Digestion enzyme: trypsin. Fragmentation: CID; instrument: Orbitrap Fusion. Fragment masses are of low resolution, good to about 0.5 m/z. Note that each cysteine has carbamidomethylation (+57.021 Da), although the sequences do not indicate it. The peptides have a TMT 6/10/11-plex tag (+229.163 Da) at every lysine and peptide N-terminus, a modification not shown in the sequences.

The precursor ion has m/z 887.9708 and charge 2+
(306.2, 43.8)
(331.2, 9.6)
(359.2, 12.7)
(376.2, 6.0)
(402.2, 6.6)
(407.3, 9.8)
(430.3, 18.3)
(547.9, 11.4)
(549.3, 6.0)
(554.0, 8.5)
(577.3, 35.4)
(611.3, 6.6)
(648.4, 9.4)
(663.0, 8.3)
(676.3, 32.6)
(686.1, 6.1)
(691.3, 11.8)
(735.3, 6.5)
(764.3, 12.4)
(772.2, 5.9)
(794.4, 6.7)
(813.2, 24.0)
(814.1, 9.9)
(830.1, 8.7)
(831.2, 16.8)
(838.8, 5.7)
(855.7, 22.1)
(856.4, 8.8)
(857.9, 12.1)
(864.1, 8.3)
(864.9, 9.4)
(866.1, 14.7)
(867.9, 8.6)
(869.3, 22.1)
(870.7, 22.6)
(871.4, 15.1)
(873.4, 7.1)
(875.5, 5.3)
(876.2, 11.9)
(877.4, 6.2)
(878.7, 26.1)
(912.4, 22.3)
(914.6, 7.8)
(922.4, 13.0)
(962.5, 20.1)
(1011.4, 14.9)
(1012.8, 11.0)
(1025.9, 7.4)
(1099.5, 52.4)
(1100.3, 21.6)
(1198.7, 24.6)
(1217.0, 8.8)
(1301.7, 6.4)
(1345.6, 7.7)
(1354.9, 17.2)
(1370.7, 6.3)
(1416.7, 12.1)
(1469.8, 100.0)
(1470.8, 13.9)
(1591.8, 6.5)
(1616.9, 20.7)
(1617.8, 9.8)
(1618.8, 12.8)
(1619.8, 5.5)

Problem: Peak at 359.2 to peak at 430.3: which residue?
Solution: Here the gap is 71.1, a match for alanine (A) with its residue mass of 71.0.

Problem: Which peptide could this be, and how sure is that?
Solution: EAFVHVVTLEDMR [confident, 99%]

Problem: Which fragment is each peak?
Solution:
m/z 1469.8: b11
m/z 1099.5: y9
m/z 306.2: y2
m/z 577.3: b3
m/z 676.3: b4
m/z 878.7: parent-18(2+)
m/z 1198.7: y10
m/z 912.4: b6
m/z 962.5: y8
m/z 430.3: b2
m/z 1470.8: b11+i
m/z 359.2: b1
m/z 764.3: y6
m/z 1416.7: y12
m/z 331.2: a1
m/z 648.4: a4
m/z 1345.6: y11
m/z 402.2: a2
m/z 735.3: b11(2+)
m/z 549.3: a3

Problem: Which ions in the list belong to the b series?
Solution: b1, b2, b3, b4, b6 and b11.

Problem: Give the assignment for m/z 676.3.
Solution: m/z 676.3 corresponds to b4, i.e. the first 4 residues (EAFV), charge 1+.

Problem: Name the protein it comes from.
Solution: RNA-binding protein 12 (RBM12, Q9NTZ6), residues 613 to 625.

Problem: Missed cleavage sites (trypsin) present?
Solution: None were missed.